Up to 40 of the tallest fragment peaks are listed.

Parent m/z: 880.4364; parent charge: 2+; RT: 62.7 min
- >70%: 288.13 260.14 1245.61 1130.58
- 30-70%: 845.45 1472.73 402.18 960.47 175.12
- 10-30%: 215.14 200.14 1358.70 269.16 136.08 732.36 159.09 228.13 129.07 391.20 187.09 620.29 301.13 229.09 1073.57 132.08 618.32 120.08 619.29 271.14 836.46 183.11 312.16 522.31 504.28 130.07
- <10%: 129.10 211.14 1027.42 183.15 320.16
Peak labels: 175.12 [y1 +R], 391.20 [y3 +SE], 504.28 [y4 +L], 618.32 [y5 +N], 732.36 [y6 +N], 845.45 [y7 +L], 960.47 [y8 +D], 1073.57 [y9 +L], 1130.58 [y10 +G], 1245.61 [y11 +D], 1358.70 [y12 +I], 1472.73 [y13 +N], 288.13 [b2 +TW], 402.18 [b3 +N], 260.14 [a2], 200.14 [int. NI-CO], 228.13 [int. NI], 229.09 [int. NN], 301.13 [int. WN], 159.09 [imm W]
Interpretation: TWNIDGLDLNNLSER
Conf.: secure
Other contenders: nothing close
Theoretical neutral mass: 1758.8537 Da
Intensity explained: 75%
Bonds covered: 12 of 14
Source protein: Tyrosyl-DNA phosphodiesterase 2 (TDP2, O95551)
Protein positions: 118-132
Stretches of unproven order: T1-W2, S13-E14

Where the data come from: Species of origin: Homo sapiens. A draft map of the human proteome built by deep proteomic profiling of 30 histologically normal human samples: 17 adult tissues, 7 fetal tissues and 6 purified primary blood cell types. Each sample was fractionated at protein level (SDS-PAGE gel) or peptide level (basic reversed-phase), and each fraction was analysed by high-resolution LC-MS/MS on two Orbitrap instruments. Experimental condition: clinical group: histologically normal; time: adult; material: monocytes; extract: basic reversed-phase peptide fractionation; method: basic reversed-phase fractionation, LTQ Orbitrap Elite; fraction: 27. Fragmented using HCD.